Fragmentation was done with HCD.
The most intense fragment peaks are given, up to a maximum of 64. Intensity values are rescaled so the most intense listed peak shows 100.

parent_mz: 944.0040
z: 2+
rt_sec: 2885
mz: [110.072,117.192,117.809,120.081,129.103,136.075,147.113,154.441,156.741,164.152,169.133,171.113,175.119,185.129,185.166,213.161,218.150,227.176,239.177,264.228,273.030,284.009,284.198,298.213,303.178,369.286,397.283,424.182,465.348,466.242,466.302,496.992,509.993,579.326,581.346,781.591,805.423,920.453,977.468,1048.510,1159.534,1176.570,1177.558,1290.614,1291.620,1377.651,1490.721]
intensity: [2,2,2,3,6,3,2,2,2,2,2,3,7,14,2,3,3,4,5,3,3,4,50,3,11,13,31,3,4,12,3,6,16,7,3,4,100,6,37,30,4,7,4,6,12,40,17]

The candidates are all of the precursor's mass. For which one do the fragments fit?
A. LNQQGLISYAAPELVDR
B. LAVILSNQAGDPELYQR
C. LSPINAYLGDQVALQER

Option: B; peptide: LAVILSNQAGDPELYQR.

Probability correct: 99%
Ion assignments: 805.423 y6; 284.198 b3; 1377.651 y12; 977.468 y8; 397.283 b4; 1048.510 y9; 1490.721 y13; 185.129 b2; 369.286 a4; 466.242 y3; 303.178 y2; 175.119 y1; 1176.570 y10; 579.326 y4; 920.453 y7; 1290.614 y11; 1159.534 y10-NH3; 227.176 IL internal; 171.113 AV internal; 136.075 immonium Y; 213.161 VI internal; 185.166 VI-CO internal